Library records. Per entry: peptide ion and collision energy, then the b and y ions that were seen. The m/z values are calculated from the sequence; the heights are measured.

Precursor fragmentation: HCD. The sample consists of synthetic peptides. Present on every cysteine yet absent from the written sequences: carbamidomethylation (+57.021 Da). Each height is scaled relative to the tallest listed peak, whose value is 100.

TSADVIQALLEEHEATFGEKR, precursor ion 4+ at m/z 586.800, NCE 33
175.119 / 33 (y1)
189.087 / 33 (b2)
303.214 / 15 (y2)
375.151 / 20 (b4)
474.219 / 27 (b5)
489.278 / 17 (y4)
537.770 / 18 (y9++)
602.291 / 17 (y10++)
666.813 / 20 (y11++)
723.355 / 61 (y12++)
779.897 / 50 (y13++)
808.431 / 22 (y7)
815.415 / 100 (y14++)
879.444 / 43 (y15++)
935.987 / 39 (y16++)
937.474 / 21 (y8)

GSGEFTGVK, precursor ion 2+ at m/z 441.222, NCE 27
145.061 / 39 (b2)
147.113 / 39 (y1)
303.203 / 14 (y3)
404.250 / 14 (y4)
412.711 / 18 (y8++)
551.319 / 45 (y5)
680.361 / 15 (y6)
737.383 / 100 (y7)

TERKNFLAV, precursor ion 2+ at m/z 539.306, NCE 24
118.086 / 3 (y1)
189.123 / 16 (y2)
231.098 / 5 (b2)
302.207 / 2 (y3)
387.199 / 2 (b3)
388.706 / 4 (b6++)
424.261 / 4 (y7++)
445.248 / 76 (b7++)
449.276 / 1 (y4)
480.767 / 100 (b8++)
515.294 / 3 (b4)
629.337 / 4 (b5)
691.414 / 1 (y6)
776.405 / 7 (b6)
889.489 / 18 (b7)
960.526 / 2 (b8)

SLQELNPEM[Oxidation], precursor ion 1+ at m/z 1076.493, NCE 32
166.053 / 10 (y1)
201.123 / 5 (b2)
295.096 / 7 (y2)
329.182 / 11 (b3)
392.149 / 100 (y3)
458.225 / 23 (b4)
506.192 / 20 (y4)
571.309 / 8 (b5)
619.276 / 1 (y5)
685.352 / 4 (b6)
782.404 / 1 (b7)
911.447 / 1 (b8)

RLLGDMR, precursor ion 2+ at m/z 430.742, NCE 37
175.119 / 32 (y1)
270.192 / 2 (b2)
306.159 / 100 (y2)
383.277 / 2 (b3)
421.186 / 1 (y3)
440.298 / 8 (b4)
478.208 / 2 (y4)
555.325 / 52 (b5)
591.292 / 7 (y5)
686.365 / 2 (b6)
704.376 / 7 (y6)

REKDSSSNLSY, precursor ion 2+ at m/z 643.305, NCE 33
182.081 / 95 (y1)
269.113 / 100 (y2)
286.151 / 29 (b2)
414.246 / 13 (b3)
452.710 / 61 (b8++)
500.733 / 22 (y9++)
509.252 / 26 (b9++)
529.273 / 68 (b4)
616.305 / 19 (b5)

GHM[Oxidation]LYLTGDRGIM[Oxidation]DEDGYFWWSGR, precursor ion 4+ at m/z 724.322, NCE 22
175.119 / 4 (y1)
232.140 / 4 (y2)
319.172 / 20 (y3)
346.169 / 15 (y5++)
416.705 / 3 (b7++)
419.703 / 32 (y6++)
501.235 / 4 (y7++)
505.252 / 56 (y4)
631.942 / 10 (b17+++)
665.832 / 12 (b12++)
686.296 / 5 (b18+++)
691.331 / 69 (y5)
739.350 / 19 (b13++)
796.863 / 16 (b14++)
797.345 / 13 (b20+++)
838.399 / 47 (y6)
861.385 / 12 (b15++)
918.898 / 13 (b16++)
947.409 / 100 (b17++)
1028.941 / 94 (b18++)
1102.475 / 57 (b19++)
1173.511 / 5 (y9)
1195.514 / 12 (b20++)

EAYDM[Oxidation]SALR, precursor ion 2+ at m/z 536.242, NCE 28
175.119 / 30 (y1)
201.087 / 20 (b2)
288.203 / 24 (y2)
297.157 / 7 (y5++)
354.671 / 18 (y6++)
359.240 / 26 (y3)
436.203 / 100 (y7++)
446.272 / 61 (y4)
471.721 / 13 (y8++)
593.308 / 47 (y5)
708.334 / 91 (y6)
871.398 / 47 (y7)

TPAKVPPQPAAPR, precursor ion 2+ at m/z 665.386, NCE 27
175.119 / 1 (y1)
270.145 / 3 (b3)
398.240 / 18 (b4)
417.235 / 2 (y8++)
497.308 / 55 (b5)
530.817 / 3 (y10++)
566.335 / 6 (y11++)
614.862 / 2 (y12++)
736.410 / 3 (y7)
833.463 / 100 (y8)
932.531 / 16 (y9)

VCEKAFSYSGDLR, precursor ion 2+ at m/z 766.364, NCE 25
175.119 / 6 (y1)
260.106 / 27 (b2)
288.203 / 100 (y2)
389.149 / 24 (b3)
403.230 / 1 (y3)
460.251 / 5 (y4)
517.244 / 14 (b4)
547.283 / 12 (y5)
572.293 / 18 (y10++)
588.281 / 35 (b5)
622.766 / 1 (b11++)
636.815 / 22 (y11++)
710.347 / 15 (y6)
716.830 / 45 (y12++)
735.349 / 24 (b6)
797.379 / 42 (y7)
822.381 / 8 (b7)
944.447 / 58 (y8)
985.445 / 5 (b8)
1015.484 / 66 (y9)
1072.477 / 2 (b9)
1143.579 / 16 (y10)
1244.525 / 45 (b11)
1272.622 / 23 (y11)
1357.609 / 2 (b12)